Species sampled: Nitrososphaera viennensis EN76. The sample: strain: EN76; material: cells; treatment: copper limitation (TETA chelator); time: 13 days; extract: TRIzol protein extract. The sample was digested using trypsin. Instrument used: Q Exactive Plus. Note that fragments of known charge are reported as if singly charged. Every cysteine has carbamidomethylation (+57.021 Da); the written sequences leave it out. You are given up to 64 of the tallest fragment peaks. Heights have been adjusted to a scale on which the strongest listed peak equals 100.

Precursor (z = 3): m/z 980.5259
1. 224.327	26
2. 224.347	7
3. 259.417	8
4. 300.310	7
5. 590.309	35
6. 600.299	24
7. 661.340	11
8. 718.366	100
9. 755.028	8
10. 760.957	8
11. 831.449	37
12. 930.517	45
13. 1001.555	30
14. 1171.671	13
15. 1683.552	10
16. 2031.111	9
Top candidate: AGSDVAVLDDKNNSVIAVGIAVLGAGLMNR
Conf.: 90%
Modifications: none | Formula: C125H215N37O42S | Theoretical neutral mass: 2938.5546 Da | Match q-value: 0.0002 | Taxon: Nitrososphaera viennensis | Observed mass: 2938.556 Da | Stretches of unproven order: A1-V7, L8-V18, G19-I20, G26-R30
Fragment annotation:
1. 224.327	26 n/a
2. 224.347	7 n/a
3. 259.417	8 n/a
4. 300.310	7 n/a
5. 590.309	35 y5
6. 600.299	24 b7
7. 661.340	11 y6
8. 718.366	100 y7
9. 755.028	8 n/a
10. 760.957	8 n/a
11. 831.449	37 y8
12. 930.517	45 y9
13. 1001.555	30 y10
14. 1171.671	13 y12
15. 1683.552	10 n/a
16. 2031.111	9 n/a